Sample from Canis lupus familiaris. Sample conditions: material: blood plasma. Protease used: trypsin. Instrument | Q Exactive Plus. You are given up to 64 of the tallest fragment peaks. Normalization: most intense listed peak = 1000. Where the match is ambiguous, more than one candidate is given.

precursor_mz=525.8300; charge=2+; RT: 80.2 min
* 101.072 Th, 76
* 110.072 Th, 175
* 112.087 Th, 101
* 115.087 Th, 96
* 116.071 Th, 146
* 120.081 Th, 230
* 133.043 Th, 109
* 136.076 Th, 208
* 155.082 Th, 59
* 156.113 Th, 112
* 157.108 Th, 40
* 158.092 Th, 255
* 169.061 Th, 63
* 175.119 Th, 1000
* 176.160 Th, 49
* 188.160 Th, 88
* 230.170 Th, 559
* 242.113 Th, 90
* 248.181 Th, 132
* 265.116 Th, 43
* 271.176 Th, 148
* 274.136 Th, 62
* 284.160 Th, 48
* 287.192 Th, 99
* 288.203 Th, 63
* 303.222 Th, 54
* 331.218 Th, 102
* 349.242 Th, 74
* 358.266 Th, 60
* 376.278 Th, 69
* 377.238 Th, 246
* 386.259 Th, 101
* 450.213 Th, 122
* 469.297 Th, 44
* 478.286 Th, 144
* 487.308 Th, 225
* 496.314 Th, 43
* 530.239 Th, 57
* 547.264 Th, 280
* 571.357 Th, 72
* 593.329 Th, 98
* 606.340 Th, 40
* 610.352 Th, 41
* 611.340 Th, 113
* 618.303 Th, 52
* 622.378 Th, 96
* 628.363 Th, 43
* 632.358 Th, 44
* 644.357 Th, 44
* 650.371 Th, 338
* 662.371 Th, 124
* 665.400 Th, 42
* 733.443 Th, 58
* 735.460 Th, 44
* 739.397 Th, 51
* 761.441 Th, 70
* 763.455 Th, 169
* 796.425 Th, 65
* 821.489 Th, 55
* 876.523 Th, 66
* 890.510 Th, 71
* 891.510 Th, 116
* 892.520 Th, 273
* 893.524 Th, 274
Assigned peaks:
* 175.119 = y1
* 288.203 = y2
* 665.400 = y5
* 287.192 = b1
* 386.259 = b2
* 487.308 = b3
* 650.371 = b4
* 763.455 = b5
* 157.108 = y1-H2O
* 158.092 = y1-NH3
* 271.176 = y2-NH3
* 469.297 = b3-H2O
* 632.358 = b4-H2O
* 358.266 = a2
* 622.378 = a4
* 735.460 = a5
* 112.087 = immonium R-NH3
* 136.076 = immonium Y
* 230.170 = tag ion
ID: [TMT6plex]-GVTYLLR
Probability: 0.98
Modifications: a TMT 6/10/11-plex tag on the N-terminus
Elemental formula: C46[13C]4H84N11[15N]O12
Matched intensity: 45%
Bonds covered: 6 of 6
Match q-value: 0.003
From protein: Alpha-1-B glycoprotein (A1BG, A0A8I3MIF9)
Protein positions: 239-245
Precursor neutral mass: 1049.645 Da
Probably co-isolated: [TMT6plex]-FFSQGC[Carbamidomethyl]APGSMR (3+, m/z 525.25): y4 450.213, y5 547.264, b3 611.340, y6 618.303, b4 739.397